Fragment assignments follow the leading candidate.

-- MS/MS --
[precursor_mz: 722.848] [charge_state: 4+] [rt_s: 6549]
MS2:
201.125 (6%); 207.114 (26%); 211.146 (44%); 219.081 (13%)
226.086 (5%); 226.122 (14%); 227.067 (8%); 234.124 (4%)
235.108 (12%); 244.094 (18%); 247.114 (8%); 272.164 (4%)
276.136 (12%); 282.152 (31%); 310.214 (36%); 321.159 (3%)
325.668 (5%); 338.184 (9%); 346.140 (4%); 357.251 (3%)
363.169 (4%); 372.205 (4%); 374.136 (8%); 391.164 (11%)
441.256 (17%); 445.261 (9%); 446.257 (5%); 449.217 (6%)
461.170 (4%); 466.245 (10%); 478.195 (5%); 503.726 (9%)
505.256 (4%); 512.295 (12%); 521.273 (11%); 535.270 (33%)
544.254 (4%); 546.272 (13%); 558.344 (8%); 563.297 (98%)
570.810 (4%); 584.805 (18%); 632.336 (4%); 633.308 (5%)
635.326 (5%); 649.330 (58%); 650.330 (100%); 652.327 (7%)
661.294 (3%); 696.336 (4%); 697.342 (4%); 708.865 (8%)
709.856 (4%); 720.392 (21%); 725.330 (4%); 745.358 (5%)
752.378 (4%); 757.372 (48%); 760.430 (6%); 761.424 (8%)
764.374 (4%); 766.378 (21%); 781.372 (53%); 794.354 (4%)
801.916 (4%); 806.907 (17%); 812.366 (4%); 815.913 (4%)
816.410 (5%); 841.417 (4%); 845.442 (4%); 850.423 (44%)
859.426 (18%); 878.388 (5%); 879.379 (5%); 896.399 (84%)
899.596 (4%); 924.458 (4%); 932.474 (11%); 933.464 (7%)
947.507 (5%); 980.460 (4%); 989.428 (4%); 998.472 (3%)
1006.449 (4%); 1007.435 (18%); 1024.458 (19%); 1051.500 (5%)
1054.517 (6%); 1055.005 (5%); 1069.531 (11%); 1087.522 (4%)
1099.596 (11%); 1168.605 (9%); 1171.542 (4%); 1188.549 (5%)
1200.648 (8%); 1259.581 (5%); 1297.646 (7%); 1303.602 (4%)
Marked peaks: y2 at 338.18, y3 at 466.25, y4 at 563.30, y4++ at 282.15, y5 at 650.33, y5++ at 325.67, y6 at 781.37, y7 at 896.40, y8 at 1024.46, b2 at 211.15, b3 at 310.21, b4 at 441.26, b5 at 512.30, b7 at 720.39, b9 at 932.47, b10 at 1069.53, b10++ at 535.27, b11 at 1168.61, b11++ at 584.81, b12 at 1297.65, b12++ at 649.33, b14++ at 766.38, b15++ at 815.91, b16++ at 859.43, b19++ at 1054.52, y2-NH3 at 321.16, y3-NH3 at 449.22, y4-NH3 at 546.27, y5-NH3 at 633.31, y7-H2O at 878.39, y7-NH3 at 879.38, y8-H2O at 1006.45, y8-NH3 at 1007.44, y8-H2O++ at 503.73, b14-H2O++ at 757.37, b15-H2O++ at 806.91, b16-H2O++ at 850.42, internal-FS-CO at 207.11, internal-MS at 219.08, internal-PQ at 226.12, internal-FS at 235.11, internal-QD at 244.09, internal-FQ at 276.14, internal-SFQ at 363.17, internal-FQD at 391.16, internal-SFQD at 478.20, internal-PDHVEF at 725.33, b15++ 13C at 816.41
Likeliest peptide: [+26.0157]-AIVMAHAPDHVEFSVSFQDMSPQYR
Estimated confidence: 0.90
Matched intensity: 80% | Backbone bonds with an ion: 19 of 24

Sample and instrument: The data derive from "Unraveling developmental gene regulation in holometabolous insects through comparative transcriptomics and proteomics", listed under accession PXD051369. Sample organism: Bombyx mori. Cleaved with trypsin. Run on Orbitrap Exploris 480, fragmented with HCD.